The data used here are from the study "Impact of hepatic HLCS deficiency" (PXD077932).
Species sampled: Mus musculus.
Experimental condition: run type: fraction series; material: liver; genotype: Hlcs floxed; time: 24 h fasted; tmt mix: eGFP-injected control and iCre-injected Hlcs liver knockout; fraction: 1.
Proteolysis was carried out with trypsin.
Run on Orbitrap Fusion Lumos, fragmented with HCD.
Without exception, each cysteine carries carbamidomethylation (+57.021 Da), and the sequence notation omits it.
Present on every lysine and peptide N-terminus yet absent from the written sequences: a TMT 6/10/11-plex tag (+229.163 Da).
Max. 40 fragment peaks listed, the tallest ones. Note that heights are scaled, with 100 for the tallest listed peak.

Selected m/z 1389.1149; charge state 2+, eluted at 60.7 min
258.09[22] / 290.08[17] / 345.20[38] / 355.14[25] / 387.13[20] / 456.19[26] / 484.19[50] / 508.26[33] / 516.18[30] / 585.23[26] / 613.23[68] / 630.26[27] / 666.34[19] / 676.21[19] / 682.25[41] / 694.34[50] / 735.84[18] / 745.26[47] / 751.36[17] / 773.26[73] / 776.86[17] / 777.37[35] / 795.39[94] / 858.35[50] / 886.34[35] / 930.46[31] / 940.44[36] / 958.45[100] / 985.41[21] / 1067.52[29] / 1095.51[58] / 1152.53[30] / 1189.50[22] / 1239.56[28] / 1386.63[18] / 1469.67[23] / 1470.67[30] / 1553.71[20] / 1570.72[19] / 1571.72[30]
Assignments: y9 (1189.50) | b1 (345.20) | b2 (508.26) | b3 (694.34) | b4 (795.39) | b5 (958.45) | b6 (1095.51) | b7 (1152.53) | b8 (1239.56) | b9 (1386.63) | b5-H2O (940.44) | b10-H2O (1469.67) | b11-H2O (1570.72) | a3 (666.34) | a5 (930.46) | a6 (1067.52) | int. PC (258.09) | int. CE (290.08) | int. PPC (355.14) | int. PCE (387.13) | int. TPPC (456.19) | int. PPCE (484.19) | int. PCEE (516.18) | int. PPCEE (613.23) | int. PCEEC (676.21) | int. PPCEEC (773.26) | b10-H2O isotope (1470.67) | b11-H2O isotope (1571.72)
Assignment: DYWTYHGSFTTPPCEECIVW - confident, 99%
Mods: only the fixed ones | Precursor error: +0.4 ppm | Share of listed intensity explained: 75% | Bond coverage: 10 of 19 | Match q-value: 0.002 | Protein: Carbonic anhydrase 3 (Ca3, P16015) | Protein positions: 189-208 | Neutral mass: 2776.215 Da | Specificity: one end was not made by the enzyme | Residues whose order the peaks leave open: P12-W20